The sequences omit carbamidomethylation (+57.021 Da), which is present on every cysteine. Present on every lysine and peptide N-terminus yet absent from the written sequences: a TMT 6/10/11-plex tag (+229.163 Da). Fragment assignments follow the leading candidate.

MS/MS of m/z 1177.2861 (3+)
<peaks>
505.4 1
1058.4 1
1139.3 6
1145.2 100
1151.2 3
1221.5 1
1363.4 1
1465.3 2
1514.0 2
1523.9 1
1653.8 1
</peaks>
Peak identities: -
ID: VRPGS[Phospho]VLAAALAPQEATEPVRDVSWDEK, probability 35%; alternatively VRPGSVLAAALAPQEATEPVRDVS[Phospho]WDEK, probability 15%; alternatively VRPGSVLAAALAPQEAT[Phospho]EPVRDVSWDEK, probability 5%; alternatively other, probability 45%
Neutral mass: 3528.836 Da

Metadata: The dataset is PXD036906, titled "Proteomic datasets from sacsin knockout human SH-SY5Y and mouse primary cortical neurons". Sample source (organism): Mus musculus. For digestion, trypsin was used. The method of fragmentation was CID. Fragments were measured at unit resolution, so match them within 0.5 m/z.